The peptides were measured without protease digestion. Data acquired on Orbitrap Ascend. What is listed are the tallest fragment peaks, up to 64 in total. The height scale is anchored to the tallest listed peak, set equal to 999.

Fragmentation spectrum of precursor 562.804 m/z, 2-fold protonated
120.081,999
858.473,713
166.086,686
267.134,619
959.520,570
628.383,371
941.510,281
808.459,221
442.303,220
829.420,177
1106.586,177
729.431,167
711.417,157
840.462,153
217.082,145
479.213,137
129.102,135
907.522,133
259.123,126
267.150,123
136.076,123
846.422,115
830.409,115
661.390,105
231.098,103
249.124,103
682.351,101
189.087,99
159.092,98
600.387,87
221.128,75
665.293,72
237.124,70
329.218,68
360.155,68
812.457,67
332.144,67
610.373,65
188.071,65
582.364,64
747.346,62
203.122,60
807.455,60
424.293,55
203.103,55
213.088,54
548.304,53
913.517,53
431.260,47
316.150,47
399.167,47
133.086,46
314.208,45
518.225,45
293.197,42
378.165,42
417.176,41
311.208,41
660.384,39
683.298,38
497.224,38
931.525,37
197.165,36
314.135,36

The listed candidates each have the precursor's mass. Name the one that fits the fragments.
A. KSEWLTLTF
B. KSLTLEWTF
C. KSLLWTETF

C
Count of matched b and y ions: 4 for A, 5 for B and 10 for C.

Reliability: confident
Peak annotations: 166.086 y1, 267.134 y2, 497.224 y4, 683.298 y5, 329.218 b3, 442.303 b4, 628.383 b5, 729.431 b6, 858.473 b7, 959.520 b8, 249.124 y2-H2O, 378.165 y3-H2O, 479.213 y4-H2O, 665.293 y5-H2O, 311.208 b3-H2O, 424.293 b4-H2O, 610.373 b5-H2O, 711.417 b6-H2O, 840.462 b7-H2O, 941.510 b8-H2O, 600.387 a5, 931.525 a8, 203.103 int(TE-CO), 213.088 int(TE-H2O), 231.098 int(TE), 314.135 int(TET-H2O), 314.208 int(SLL), 332.144 int(TET), 399.167 int(WTE-H2O), 417.176 int(WTE), 518.225 int(WTET), 120.081 imm F, 159.092 imm W